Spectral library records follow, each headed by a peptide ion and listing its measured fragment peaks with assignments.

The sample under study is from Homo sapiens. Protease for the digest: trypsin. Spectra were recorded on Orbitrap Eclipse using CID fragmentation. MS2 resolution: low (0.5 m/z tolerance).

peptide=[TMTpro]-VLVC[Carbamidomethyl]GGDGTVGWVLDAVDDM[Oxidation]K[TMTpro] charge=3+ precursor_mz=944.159
828.38/1.000 "y4"
926.69/0.760
753.69/0.676 "b12++"
1002.70/0.598
803.30/0.585 "b13++"
829.38/0.538 "y4 M+1"
917.55/0.495
903.60/0.488
1263.68/0.413
897.13/0.397
831.42/0.363
927.45/0.362
1113.67/0.360 "y7"
876.40/0.327
859.80/0.324 "b14++"
1226.69/0.310 "y8"
1045.15/0.308
874.75/0.308
900.73/0.303
904.67/0.299
622.97/0.298 "b10-H2O++"
1053.74/0.280
928.26/0.276
668.64/0.275
1020.62/0.275
451.30/0.265 "y1"
804.05/0.261
923.02/0.256
776.39/0.255 "b4"
830.40/0.247
1262.74/0.240 "b10"
921.69/0.235
908.90/0.222
582.46/0.221
918.75/0.220
813.35/0.218
952.66/0.217 "b16++"
1114.62/0.214 "y7 M+1"
965.36/0.213
1605.95/0.212
1190.85/0.211 "b20++"
616.50/0.208 "b3"
852.98/0.206
1165.69/0.198
960.02/0.198
1288.59/0.197
1120.47/0.197
827.48/0.196
908.29/0.195 "b15-H2O++"
1325.62/0.193 "y9"
1059.63/0.190 "b18++"
739.97/0.188
913.51/0.187 "y14++"
686.20/0.184
816.89/0.177
890.43/0.177 "b6"
1128.19/0.177
1191.78/0.175
843.08/0.175
851.34/0.171
1326.72/0.170 "y9 M+1"
934.29/0.168
802.20/0.168
866.39/0.167
Certainty: 99%

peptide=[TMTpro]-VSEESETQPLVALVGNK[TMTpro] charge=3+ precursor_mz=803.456
894.23/1.000 "b14++"
844.70/0.796 "b13++"
622.41/0.617 "y3"
752.61/0.327 "b11++"
788.08/0.317 "b12++"
565.35/0.258 "y2"
922.73/0.252 "b15++"
1194.64/0.197 "b8"
895.11/0.180
721.45/0.167 "y4"
605.32/0.136 "y3-NH3"
623.38/0.134 "y3 M+1"
845.55/0.097
1195.58/0.087 "b8 M+1"
703.14/0.083 "b10++"
451.34/0.078 "y1"
834.58/0.070 "y5"
753.44/0.060
566.38/0.053 "y2 M+1"
921.00/0.051
608.14/0.050 "y9++"
905.60/0.049 "y6"
704.43/0.049 "y4-NH3"
923.63/0.047
548.35/0.045 "y2-NH3"
788.97/0.044
604.36/0.044 "y3-H2O"
722.49/0.042
606.33/0.041 "y3-NH3 M+1"
388.28/0.041
381.15/0.035
760.47/0.034
979.81/0.033
1196.66/0.032
835.65/0.031
779.15/0.031
782.43/0.030
965.51/0.030 "b6"
621.49/0.030
646.35/0.027 "b9++"
599.05/0.027
761.36/0.027
533.83/0.026
743.50/0.025 "b11-H2O++"
1503.81/0.024 "b11"
624.27/0.024
597.91/0.022 "b8++"
452.30/0.022 "y1 M+1"
885.33/0.021
650.49/0.021
846.55/0.021
906.68/0.021 "y6 M+1"
838.75/0.020
494.28/0.020
754.59/0.020
734.12/0.019
638.37/0.017
564.55/0.017
688.94/0.017
694.39/0.017
896.26/0.017
1404.66/0.016 "b10"
775.48/0.015
817.56/0.015
Certainty: 99%

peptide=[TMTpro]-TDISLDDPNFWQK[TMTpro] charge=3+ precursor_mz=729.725
451.32/1.000 "y1"
805.03/0.993 "b11++"
711.79/0.885 "b10++"
579.40/0.820 "y2"
562.42/0.506 "y6++"
765.45/0.453 "y3"
712.44/0.427
1064.55/0.423 "b7"
826.71/0.383
1422.72/0.223 "b10"
619.90/0.217 "y7++"
677.12/0.211
949.66/0.171 "b6"
638.43/0.159 "b9++"
796.55/0.154
717.74/0.154
664.57/0.146
703.51/0.135
452.36/0.127 "y1 M+1"
777.73/0.127 "y10++"
580.40/0.124 "y2 M+1"
878.07/0.122
697.97/0.122
383.30/0.115 "y3++"
766.51/0.114 "y3 M+1"
868.64/0.113
634.40/0.113 "b3"
1065.54/0.110 "b7 M+1"
673.11/0.105
791.11/0.104
696.87/0.099
553.60/0.098
632.42/0.096
701.43/0.093
665.39/0.093
1423.73/0.091 "b10 M+1"
641.46/0.091
561.55/0.089
607.63/0.086
795.79/0.084
1275.72/0.083 "b9"
806.08/0.082
702.70/0.082
834.48/0.080 "b5"
816.42/0.079 "b5-H2O"
859.58/0.078
563.46/0.070
869.51/0.070
558.07/0.070
658.50/0.070
860.55/0.069
1006.42/0.068
707.42/0.066
599.60/0.065
663.65/0.064
747.43/0.063 "y3-H2O"
794.66/0.062
608.43/0.062
630.49/0.062
704.52/0.061
581.50/0.061
823.27/0.060
685.48/0.060
640.57/0.059
Certainty: 99%